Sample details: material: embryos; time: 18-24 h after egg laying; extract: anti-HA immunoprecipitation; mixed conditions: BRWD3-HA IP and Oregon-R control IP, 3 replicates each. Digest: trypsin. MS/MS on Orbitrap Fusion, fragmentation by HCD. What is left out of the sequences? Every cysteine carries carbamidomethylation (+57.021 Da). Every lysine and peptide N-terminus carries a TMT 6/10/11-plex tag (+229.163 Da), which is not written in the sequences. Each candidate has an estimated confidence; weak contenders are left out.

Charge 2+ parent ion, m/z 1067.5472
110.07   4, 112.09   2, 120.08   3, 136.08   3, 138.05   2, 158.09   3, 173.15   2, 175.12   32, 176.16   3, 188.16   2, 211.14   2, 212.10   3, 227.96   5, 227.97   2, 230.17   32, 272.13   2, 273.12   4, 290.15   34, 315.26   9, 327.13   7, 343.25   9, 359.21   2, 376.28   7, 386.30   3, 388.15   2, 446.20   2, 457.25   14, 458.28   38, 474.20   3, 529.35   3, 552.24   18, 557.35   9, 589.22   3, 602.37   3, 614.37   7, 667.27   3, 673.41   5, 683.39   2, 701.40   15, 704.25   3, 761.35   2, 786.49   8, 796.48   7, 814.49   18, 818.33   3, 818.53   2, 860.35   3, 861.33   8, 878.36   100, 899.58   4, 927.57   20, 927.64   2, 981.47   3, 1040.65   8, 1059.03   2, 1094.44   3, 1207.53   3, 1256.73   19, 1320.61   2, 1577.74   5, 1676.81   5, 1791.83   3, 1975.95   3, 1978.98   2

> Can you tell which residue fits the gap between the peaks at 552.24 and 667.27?
The separation is 115.03, consistent with aspartate (D) at residue mass 115.03.

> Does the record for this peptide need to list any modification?
No, there is none to report.

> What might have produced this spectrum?
LDVGSLLITDPNDFDDR
Probability: 99%
Lower-ranked matches: none found

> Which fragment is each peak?
112.09	imm. R-NH3
120.08	imm. F
158.09	y1-NH3
175.12	y1
212.10	int. PN
230.17	tag ion
272.13	y2-H2O
273.12	y2-NH3
290.15	y2
315.26	a1
327.13	int. DPN
343.25	b1
388.15	y3-NH3
458.28	b2
474.20	int. PNDF
529.35	a3
552.24	y4
557.35	b3
589.22	int. PNDFD
614.37	b4
667.27	y5
673.41	a5
683.39	b5-H2O
701.40	b5
704.25	int. PNDFDD
786.49	a6
796.48	b6-H2O
814.49	b6
860.35	y7-H2O
861.33	y7-NH3
878.36	y7
899.58	a7
927.57	b7
1040.65	b8
1059.03	p-NH3++
1094.44	y9
1207.53	y10
1256.73	b10
1320.61	y11
1577.74	y14
1676.81	y15
1791.83	y16